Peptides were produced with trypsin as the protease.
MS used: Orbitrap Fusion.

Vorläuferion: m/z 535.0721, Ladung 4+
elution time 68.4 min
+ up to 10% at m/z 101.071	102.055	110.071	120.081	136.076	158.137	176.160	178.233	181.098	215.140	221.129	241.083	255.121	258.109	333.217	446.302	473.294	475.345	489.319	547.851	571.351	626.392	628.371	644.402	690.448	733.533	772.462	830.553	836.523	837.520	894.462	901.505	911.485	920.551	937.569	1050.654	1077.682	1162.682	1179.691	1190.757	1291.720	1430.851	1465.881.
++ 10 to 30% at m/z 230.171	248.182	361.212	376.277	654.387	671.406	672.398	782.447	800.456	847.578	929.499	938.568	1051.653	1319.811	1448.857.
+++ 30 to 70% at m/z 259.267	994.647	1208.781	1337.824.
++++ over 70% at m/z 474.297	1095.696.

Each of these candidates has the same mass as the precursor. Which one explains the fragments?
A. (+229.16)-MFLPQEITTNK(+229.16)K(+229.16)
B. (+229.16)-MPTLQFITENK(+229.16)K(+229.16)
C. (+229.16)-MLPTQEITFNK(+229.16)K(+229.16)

Answer C: (+229.16)-MLPTQEITFNK(+229.16)K(+229.16).

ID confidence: confident, 99%
Annotated peaks: 101.07 immonium Q, 102.06 immonium E, 120.08 immonium F, 215.14 int. IT, 230.17 intact tag, 258.11 int. QE, 333.22 a1, 361.21 b1, 376.28 y1, 446.30 a2, 474.30 b2, 489.32 y4-NH3^2+, 571.35 b3, 644.40 a4, 654.39 b4-H2O, 672.40 b4, 733.53 y2, 772.46 a5, 782.45 b5-H2O, 800.46 b5, 830.55 y3-NH3, 847.58 y3, 901.51 a6, 911.49 b6-H2O, 929.50 b6, 994.65 y4, 1077.68 y5-H2O, 1095.70 y5, 1208.78 y6, 1319.81 y7-H2O, 1337.82 y7, 1448.86 y8-NH3, 1465.88 y8